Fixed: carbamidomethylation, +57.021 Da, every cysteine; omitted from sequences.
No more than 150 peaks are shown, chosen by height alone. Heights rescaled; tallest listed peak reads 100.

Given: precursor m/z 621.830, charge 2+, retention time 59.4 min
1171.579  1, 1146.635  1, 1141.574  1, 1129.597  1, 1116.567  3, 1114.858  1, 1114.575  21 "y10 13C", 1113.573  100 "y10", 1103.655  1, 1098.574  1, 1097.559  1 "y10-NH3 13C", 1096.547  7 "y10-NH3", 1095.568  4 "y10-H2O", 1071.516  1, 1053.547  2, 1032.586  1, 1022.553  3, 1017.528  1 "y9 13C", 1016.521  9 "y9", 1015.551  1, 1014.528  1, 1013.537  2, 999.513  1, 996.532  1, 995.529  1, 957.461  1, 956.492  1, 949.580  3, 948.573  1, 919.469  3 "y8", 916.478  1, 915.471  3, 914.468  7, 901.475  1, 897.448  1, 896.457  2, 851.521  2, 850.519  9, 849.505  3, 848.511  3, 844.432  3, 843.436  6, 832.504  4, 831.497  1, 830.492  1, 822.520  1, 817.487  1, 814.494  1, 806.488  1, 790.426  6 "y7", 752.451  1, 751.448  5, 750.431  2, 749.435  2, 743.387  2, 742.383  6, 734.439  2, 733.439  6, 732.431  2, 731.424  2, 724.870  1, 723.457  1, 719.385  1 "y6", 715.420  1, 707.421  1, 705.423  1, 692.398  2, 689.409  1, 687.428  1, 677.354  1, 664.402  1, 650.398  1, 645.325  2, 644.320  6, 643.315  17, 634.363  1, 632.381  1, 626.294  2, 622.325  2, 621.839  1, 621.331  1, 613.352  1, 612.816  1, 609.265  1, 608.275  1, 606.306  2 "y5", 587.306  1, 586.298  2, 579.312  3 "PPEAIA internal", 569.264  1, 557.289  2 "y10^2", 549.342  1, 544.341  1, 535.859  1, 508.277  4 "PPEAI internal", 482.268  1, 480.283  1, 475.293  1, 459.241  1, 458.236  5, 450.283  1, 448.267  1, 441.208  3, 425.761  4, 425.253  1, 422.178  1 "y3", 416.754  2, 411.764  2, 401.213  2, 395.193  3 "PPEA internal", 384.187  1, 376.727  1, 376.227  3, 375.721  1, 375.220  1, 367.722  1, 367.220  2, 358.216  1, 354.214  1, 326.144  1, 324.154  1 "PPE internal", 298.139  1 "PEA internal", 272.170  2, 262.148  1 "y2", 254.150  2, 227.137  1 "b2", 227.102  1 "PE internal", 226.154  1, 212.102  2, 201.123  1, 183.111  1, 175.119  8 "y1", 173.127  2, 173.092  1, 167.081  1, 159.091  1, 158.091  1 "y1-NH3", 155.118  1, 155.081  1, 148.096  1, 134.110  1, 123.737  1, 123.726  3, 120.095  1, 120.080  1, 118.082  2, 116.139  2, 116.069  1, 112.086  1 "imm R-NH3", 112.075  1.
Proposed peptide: [+28.0313]-TPPEAIALCSR - 90%
Modified residues: dimethylation on the N-terminus
Chemical formula: C53H91N15O17S
Calculated mass: 1241.6438 Da
Intensity explained: 45%
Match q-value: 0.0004
Organism: Mus musculus

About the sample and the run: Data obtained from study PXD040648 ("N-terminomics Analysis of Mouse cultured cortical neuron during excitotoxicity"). The sample under study is from Mus musculus. The study asks which neuronal proteins are proteolytically processed during glutamate-induced excitotoxicity, using N-terminomics (TAILS) on cultured mouse cortical neurons. Untreated neurons and neurons treated with 100 µM glutamate, with or without 20 µM calpeptin, for 30 or 240 min were differentially dimethyl-labelled and combined 1:1, in three biological replicates. These runs appear to be fractions of a calpeptin plus glutamate, 240 min, replicate 3 mix. Experimental condition: strain: C57BL/6; material: primary cortical neurons (embryonic, 7 days in vitro); medium: neurobasal medium with B27; extract: N-terminal peptide enrichment (TAILS); fraction: fraction 1. For digestion, trypsin was used. Fragmentation was carried out by HCD, with LTQ Orbitrap as the instrument.